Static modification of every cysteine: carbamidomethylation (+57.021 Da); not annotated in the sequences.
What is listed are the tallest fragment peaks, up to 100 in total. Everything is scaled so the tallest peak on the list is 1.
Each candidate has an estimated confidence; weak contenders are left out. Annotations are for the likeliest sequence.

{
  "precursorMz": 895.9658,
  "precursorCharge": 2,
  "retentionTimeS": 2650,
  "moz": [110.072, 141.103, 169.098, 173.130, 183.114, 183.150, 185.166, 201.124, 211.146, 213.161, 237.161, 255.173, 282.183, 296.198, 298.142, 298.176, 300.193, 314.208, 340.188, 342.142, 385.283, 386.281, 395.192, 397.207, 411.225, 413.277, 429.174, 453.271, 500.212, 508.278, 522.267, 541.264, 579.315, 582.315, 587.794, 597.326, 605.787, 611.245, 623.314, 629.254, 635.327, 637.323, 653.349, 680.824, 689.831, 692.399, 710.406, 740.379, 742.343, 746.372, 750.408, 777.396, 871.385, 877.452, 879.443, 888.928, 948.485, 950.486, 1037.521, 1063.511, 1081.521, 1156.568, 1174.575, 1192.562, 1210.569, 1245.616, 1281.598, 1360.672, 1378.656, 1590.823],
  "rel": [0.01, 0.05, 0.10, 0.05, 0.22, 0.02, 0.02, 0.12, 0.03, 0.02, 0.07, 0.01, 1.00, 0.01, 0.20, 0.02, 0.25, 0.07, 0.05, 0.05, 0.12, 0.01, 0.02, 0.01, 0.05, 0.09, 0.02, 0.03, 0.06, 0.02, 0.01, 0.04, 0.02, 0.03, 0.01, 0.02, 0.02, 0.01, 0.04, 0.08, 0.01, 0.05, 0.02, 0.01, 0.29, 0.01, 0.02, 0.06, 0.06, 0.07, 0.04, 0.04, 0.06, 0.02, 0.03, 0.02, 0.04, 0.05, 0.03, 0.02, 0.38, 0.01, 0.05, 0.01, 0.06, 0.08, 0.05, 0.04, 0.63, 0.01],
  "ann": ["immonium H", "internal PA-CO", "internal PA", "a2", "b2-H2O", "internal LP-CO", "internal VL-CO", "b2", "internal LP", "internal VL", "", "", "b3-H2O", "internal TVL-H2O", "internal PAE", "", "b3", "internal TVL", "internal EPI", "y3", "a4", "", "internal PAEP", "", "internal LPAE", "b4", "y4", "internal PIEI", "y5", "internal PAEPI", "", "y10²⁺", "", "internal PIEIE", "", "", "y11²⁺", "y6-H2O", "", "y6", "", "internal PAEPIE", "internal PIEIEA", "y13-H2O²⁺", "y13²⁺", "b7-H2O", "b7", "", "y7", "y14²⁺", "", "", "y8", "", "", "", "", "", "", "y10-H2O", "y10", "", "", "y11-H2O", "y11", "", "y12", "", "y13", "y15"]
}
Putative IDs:
1) VTVLPAEPIEIEASHAD [0.99]
PTMs: none
Formula: C79H127N19O28
Calculated mass: 1789.9098 Da
Error: +4.0 ppm
Explained intensity: 86%
Bond coverage: 12 of 16
Taxon: Homo sapiens
Neutral mass: 1789.917 Da
Residues the ladder does not order: V1-T2, P8-I9, H15-D17

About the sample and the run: Derived from Homo sapiens. Fragment ions were generated by HCD.